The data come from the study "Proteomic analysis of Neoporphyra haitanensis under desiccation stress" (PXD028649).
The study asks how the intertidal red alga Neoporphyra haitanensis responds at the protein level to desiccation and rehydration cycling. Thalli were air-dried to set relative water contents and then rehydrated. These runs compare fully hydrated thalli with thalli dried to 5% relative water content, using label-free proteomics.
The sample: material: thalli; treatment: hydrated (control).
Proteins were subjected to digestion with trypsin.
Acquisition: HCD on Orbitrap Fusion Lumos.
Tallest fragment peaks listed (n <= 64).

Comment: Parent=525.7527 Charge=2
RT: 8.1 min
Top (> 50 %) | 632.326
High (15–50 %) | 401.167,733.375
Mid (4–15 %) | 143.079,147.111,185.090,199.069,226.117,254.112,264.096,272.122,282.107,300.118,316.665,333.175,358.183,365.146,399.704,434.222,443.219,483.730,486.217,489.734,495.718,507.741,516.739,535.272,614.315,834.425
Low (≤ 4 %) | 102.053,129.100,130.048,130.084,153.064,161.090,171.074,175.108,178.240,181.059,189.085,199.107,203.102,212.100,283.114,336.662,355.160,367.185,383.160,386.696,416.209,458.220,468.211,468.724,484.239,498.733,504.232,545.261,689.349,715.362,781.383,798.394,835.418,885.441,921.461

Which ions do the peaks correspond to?
147.111 y1, 333.175 y3, 434.222 y4, 535.272 y5, 632.326 y6, 316.665 y6++, 733.375 y7, 367.185 y7++, 834.425 y8, 921.461 y9, 130.048 b1, 130.084 y1-NH3, 416.209 y4-H2O, 614.315 y6-H2O, 715.362 y7-H2O, 358.183 y7-H2O++, 199.069 b2-H2O, 300.118 b3-H2O, 401.167 b4-H2O, 189.085 a2, 516.739 prec-H2O++, 175.108 TT-CO internal, 185.090 TT-H2O internal, 199.107 TP internal, 203.102 TT internal, 486.217 PTTGE internal

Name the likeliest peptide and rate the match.
(+42.01)-SSTTPTTGEK (confidence 99%)

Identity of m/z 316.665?
The m/z 316.665 peak is y6++, meaning the last 6 residues (PTTGEK), charge 2+.

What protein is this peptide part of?
Uncharacterized protein (I4F81_012451, A0ACC3CI88, Pyropia yezoensis), residues 2 to 11.

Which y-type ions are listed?
y1, y3, y4, y5, y6, y7, y8 and y9.

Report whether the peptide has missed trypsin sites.
There are none.